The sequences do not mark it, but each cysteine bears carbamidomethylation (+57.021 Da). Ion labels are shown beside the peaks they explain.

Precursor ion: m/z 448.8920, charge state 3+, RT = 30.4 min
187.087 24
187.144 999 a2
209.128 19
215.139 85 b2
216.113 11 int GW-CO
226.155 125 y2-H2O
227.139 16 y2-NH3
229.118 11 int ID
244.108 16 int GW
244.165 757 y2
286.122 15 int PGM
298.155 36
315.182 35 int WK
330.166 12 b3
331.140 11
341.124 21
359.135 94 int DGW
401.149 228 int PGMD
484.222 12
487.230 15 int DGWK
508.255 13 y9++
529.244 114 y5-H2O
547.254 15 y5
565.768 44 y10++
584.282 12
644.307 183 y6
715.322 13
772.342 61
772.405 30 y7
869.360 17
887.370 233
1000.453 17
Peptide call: TIDGWKPGMDPK, 0.99
Modified residues: none | Formula: C60H93N15O18S | Error: -0.1 ppm | Explained intensity: 86% | Backbone bonds with an ion: 6 of 11 | Protein: Delta(24(24(1)))-sterol reductase (CTHT_0066940, G0SGN2) | Species: Chaetomium thermophilum | Precursor neutral mass: 1343.654 Da | Stretches of unproven order: T1-I2, G4-W5, G8-D10, P11-K12

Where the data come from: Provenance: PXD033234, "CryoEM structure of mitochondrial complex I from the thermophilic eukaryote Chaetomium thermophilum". Sample species: Thermochaetoides thermophila. Sample details: material: purified mitochondrial complex I. The proteins were cleaved with trypsin. MS2 spectra: HCD, acquired on Orbitrap Fusion Lumos.